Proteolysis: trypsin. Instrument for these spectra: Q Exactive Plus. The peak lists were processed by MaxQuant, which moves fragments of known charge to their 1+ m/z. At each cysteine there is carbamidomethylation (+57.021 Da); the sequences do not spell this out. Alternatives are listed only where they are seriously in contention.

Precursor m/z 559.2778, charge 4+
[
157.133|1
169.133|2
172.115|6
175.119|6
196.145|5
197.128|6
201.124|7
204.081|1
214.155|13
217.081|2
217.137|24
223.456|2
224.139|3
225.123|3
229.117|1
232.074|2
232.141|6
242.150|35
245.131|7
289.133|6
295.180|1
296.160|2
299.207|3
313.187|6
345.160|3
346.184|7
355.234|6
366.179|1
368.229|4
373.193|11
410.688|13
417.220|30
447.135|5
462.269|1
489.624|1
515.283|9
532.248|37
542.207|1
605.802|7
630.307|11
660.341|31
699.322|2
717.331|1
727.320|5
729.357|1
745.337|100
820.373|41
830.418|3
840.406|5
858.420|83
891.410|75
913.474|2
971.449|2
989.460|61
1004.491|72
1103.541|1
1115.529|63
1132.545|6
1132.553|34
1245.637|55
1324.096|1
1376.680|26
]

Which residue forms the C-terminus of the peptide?
R (arginine).

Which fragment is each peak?
m/z 175.119: y1
m/z 232.141: y2
m/z 346.184: y3
m/z 417.220: y4
m/z 532.248: y5
m/z 660.341: y6
m/z 820.373: y7
m/z 410.688: y7 2+
m/z 891.410: y8
m/z 1004.491: y9
m/z 1132.553: y10
m/z 1245.637: y11
m/z 1376.680: y12
m/z 299.207: b3
m/z 515.283: b5
m/z 630.307: b6
m/z 745.337: b7
m/z 858.420: b8
m/z 989.460: b9
m/z 1115.529: y10-NH3
m/z 368.229: b4-H2O
m/z 727.320: b7-H2O
m/z 840.406: b8-H2O
m/z 971.449: b9-H2O
m/z 201.124: internal LS
m/z 204.081: internal AC-CO
m/z 214.155: internal IQ-CO
m/z 217.081: internal SE
m/z 217.137: internal LM-CO
m/z 229.117: internal DL
m/z 232.074: internal AC
m/z 242.150: internal IQ
m/z 245.131: internal LM
m/z 289.133: internal CK
m/z 313.187: internal QLA
m/z 345.160: internal LAC
m/z 355.234: internal IQL
m/z 373.193: internal MIQ
m/z 447.135: internal SEDD

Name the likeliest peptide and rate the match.
KGLSEDDLMIQLACKDANGR (99%)